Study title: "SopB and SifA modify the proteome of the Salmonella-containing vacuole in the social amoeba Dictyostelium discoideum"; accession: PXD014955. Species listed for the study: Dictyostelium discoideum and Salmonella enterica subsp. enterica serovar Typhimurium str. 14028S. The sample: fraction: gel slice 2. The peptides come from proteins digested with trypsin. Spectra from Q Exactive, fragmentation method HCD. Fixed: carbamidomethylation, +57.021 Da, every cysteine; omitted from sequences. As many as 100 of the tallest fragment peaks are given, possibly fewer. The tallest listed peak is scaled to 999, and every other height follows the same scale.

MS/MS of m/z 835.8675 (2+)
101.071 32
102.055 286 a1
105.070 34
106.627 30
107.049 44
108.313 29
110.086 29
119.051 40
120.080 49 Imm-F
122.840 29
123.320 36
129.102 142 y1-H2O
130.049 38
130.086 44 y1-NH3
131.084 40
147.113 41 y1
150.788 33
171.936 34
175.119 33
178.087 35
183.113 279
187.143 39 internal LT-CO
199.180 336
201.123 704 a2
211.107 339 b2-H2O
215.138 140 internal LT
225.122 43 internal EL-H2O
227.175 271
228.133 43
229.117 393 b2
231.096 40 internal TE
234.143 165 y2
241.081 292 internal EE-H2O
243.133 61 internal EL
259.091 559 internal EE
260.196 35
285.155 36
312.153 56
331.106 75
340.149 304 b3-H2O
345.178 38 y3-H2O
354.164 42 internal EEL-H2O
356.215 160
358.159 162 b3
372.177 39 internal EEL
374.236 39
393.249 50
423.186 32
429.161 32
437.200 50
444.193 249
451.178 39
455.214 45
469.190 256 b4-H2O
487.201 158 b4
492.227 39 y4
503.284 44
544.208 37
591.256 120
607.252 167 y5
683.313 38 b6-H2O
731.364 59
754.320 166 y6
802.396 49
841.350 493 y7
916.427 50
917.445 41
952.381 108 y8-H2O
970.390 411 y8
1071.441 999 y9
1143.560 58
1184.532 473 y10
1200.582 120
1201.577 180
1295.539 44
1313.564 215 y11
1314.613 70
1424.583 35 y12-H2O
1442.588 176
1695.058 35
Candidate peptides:
  EVEELTESFS(+27.99)EESK (prob. 90%)
Chemical formula: C70H107N15O32; Calculated monoisotopic mass: 1669.7207 Da; Error: -0.1 ppm; Share of listed intensity explained: 69%; Bond coverage: 11 of 13; Protein: Myosin-2 heavy chain (mhcA, P08799); Residues: 983-996; Protein's organism: Dictyostelium discoideum; Order not shown by the fragments: E1-V2